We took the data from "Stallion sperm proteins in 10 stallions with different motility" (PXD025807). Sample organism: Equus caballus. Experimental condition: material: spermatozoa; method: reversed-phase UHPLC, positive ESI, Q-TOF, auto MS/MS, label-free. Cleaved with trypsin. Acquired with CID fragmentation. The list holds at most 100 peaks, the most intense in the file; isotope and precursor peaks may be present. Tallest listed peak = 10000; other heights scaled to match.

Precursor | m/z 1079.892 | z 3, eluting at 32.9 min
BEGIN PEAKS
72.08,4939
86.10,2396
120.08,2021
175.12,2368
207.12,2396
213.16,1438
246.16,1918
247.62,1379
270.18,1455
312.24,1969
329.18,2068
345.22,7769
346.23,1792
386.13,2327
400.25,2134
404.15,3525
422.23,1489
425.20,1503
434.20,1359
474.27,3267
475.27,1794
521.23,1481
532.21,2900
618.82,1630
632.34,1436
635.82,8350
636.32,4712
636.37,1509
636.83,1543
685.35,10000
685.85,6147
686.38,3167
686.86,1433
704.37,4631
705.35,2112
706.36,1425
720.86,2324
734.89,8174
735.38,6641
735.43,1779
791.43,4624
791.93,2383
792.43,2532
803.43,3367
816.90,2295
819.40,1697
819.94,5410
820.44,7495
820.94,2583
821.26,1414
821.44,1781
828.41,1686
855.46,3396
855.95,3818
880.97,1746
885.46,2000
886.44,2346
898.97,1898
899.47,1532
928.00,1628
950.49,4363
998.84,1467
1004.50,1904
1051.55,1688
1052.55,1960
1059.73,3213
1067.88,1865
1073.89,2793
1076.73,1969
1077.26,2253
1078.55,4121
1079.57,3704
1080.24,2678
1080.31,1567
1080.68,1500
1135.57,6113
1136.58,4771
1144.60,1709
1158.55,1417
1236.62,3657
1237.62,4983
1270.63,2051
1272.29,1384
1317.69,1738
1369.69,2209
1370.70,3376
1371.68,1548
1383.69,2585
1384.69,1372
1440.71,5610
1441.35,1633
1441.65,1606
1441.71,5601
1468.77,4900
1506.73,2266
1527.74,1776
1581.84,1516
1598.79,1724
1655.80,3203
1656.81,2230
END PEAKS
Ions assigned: 175.12 (y(1) +R), 246.16 (y(2) +A), 345.22 (y(3) +V), 474.27 (y(4) +E), 704.37 (y(6) +TE), 803.43 (y(7) +V), 950.49 (y(8) +F), 1135.57 (y(10) +GQ), 1236.62 (y(11) +T), 618.82 (y(11) 2+), 1383.69 (y(12) +F), 1440.71 (y(13) +G), 720.86 (y(13) 2+), 1527.74 (y(14) +S), 1598.79 (y(15) +A), 1655.80 (y(16) +G), 828.41 (y(16) 2+), 1158.55 (b(9)), 1370.70 (b(11) +LV), 820.44 (b(14) 2+ +VLG), 928.00 (b(17) 2+ +ASG), 1144.60 (b(21) 2+), 819.40 (y(16)-H2O 2+), 1073.89 (parent-H2O 3+), 270.18 (internal-VLG), 329.18 (internal-LGAS), 72.08 (imm V), 86.10 (imm L/I), 120.08 (imm F), 346.23 (y(3) isotope), 820.94 (b(14) 2+ isotope), 821.44 (b(14) 2+ 2nd isotope), 1136.58 (y(10) isotope), 1237.62 (y(11) isotope), 1384.69 (y(12) isotope), 1441.71 (y(13) isotope), 1656.81 (y(16) isotope)
First choice: [+43.0058]-METQPRPFQLVVLGASGFTGQFVTEEVAR
Estimated probability: 60%
Neutral mass: 3236.654 Da